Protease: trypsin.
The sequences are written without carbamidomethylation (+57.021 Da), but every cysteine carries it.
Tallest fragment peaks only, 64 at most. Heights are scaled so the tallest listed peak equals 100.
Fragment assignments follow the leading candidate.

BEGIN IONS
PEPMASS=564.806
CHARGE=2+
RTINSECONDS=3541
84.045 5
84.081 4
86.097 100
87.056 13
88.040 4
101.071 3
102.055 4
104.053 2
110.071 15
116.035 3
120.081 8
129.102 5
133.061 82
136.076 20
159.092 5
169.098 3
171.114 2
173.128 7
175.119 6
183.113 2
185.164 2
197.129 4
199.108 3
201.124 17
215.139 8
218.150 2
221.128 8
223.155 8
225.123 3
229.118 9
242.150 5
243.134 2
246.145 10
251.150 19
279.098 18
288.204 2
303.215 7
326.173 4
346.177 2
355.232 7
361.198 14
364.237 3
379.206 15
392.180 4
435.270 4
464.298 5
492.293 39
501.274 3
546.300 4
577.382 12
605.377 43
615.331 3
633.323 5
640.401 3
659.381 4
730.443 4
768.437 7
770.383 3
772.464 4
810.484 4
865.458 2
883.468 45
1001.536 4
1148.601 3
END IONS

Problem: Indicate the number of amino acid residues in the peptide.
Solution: 9 residues in total.

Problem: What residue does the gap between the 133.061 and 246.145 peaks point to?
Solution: The gap amounts to 113.084; the matching residue is leucine or isoleucine (L/I) at residue mass 113.084.

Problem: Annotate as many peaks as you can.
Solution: y1 (133.061); y2 (246.145); b2 (251.150); b3 (379.206); b4 (492.293); b5 (605.377); b6 (768.437); b7 (883.468); y1-NH3 (116.035); y2-NH3 (229.118); b3-H2O (361.198); b7-H2O (865.458); a2 (223.155); a4 (464.298); a5 (577.382); LQ internal (242.150); YD internal (279.098); LQL internal (355.232); IYD internal (392.180); Imm-Q-NH3 (84.045); Imm-L/I (86.097); Imm-N (87.056); Imm-D (88.040); Imm-Q (101.071); Imm-H (110.071); Imm-Y (136.076)

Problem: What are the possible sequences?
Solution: HLQLIYDIN
P(correct): 99%

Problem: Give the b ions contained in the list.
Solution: b2, b3, b4, b5, b6 and b7.

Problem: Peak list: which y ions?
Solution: y1 and y2.

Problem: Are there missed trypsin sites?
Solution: No site was missed.